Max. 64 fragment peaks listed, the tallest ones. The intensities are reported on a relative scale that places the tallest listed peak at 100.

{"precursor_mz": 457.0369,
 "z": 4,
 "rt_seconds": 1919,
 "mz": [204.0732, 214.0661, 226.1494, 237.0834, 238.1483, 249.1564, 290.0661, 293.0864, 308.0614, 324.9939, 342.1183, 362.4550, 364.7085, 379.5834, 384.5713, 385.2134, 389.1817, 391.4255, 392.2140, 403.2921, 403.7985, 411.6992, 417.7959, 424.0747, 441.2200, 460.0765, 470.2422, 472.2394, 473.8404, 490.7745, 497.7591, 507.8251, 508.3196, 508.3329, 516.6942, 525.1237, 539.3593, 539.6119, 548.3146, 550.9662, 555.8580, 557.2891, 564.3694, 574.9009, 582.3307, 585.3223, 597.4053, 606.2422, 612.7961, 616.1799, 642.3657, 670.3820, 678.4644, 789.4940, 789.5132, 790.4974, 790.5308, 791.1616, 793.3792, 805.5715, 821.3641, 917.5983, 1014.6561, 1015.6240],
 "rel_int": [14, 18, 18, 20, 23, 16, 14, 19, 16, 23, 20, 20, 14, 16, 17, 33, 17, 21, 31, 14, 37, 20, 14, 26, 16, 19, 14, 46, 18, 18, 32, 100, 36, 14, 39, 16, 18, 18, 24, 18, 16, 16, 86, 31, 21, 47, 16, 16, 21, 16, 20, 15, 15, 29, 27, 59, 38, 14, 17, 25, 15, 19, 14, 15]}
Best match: DKVELLLPKKLRPLY (confidence 99%)
Mods: none
Calculated mass: 1824.1237 Da
Precursor mass error: -2.8 ppm
Intensity explained: 27%
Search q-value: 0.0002
From protein: Mitochondrial pyruvate carrier 2 (Mpc2, Q9D023)
Position in protein: 18-32
Species: Mus musculus
Order not shown by the fragments: D1-E4, K10-L11, P13-Y15
Labelled peaks:
m/z 392.2140: y3
m/z 472.2394: b4
m/z 507.8251: y8 2+
m/z 548.3146: y4
m/z 555.8580: y9-NH3 2+
m/z 564.3694: y9 2+
m/z 585.3223: b5
m/z 789.4940: y6
m/z 917.5983: y7
m/z 1014.6561: y8

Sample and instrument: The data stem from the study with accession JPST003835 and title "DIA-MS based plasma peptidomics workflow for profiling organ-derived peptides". The sample derives from Mus musculus. Experimental condition: material: kidney; extract: endogenous peptide extract. There was no protease digestion in this experiment. Instrument: timsTOF HT.